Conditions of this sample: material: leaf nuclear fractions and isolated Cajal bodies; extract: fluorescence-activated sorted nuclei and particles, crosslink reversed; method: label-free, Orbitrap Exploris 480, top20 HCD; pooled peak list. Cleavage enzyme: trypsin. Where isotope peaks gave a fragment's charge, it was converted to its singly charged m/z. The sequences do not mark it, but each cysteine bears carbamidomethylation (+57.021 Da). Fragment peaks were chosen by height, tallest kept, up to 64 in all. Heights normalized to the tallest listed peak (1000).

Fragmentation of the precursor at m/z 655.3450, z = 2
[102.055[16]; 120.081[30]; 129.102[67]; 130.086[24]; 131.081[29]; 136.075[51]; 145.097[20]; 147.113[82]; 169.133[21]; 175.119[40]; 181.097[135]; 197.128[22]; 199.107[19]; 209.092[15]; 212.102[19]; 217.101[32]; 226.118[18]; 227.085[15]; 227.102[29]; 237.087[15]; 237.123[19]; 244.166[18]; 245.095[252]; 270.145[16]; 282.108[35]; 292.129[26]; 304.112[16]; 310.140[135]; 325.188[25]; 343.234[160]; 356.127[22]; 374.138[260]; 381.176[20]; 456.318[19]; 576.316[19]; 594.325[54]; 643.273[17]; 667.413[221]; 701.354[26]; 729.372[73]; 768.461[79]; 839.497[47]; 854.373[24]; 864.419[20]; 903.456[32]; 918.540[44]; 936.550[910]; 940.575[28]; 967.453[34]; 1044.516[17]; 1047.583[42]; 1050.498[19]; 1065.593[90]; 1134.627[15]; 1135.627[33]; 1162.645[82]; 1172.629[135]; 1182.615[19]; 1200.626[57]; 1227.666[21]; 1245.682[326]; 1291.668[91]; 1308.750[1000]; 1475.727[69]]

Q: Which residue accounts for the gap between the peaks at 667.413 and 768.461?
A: The gap comes to 101.048. The residue that fits is threonine (T), residue mass 101.048.

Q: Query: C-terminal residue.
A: K (lysine).

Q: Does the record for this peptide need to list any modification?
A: Reportable modification: yes; oxidation on M1.

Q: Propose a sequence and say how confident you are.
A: M(+15.99)PEPATPNLPVK
How sure: confident, 99%
Lower-ranked matches: nothing close

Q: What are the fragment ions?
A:
y1: 147.113
y3: 343.234
y4: 456.318
y6: 667.413
y7: 768.461
y8: 839.497
y9: 936.550
y10: 1065.593
y11: 1162.645
b2: 245.095
b3: 374.138
b6: 643.273
b8: 854.373
b9: 967.453
y1-H2O: 129.102
y1-NH3: 130.086
y9-H2O: 918.540
y10-H2O: 1047.583
b2-CH4SO: 181.097
b2-H2O: 227.085
b3-CH4SO: 310.140
b3-H2O: 356.127
b9-CH4SO: 903.456
a2: 217.101
internal PV-CO: 169.133
internal PV: 197.128
internal TP: 199.107
internal PE-H2O: 209.092
internal PN: 212.102
internal PE: 227.102
internal PAT: 270.145
internal PNL: 325.188
internal PATPNL: 594.325
imm(E): 102.055

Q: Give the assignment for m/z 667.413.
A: The ion y6 gives the peak at m/z 667.413; it corresponds to the last 6 residues (PNLPVK), charge 1+.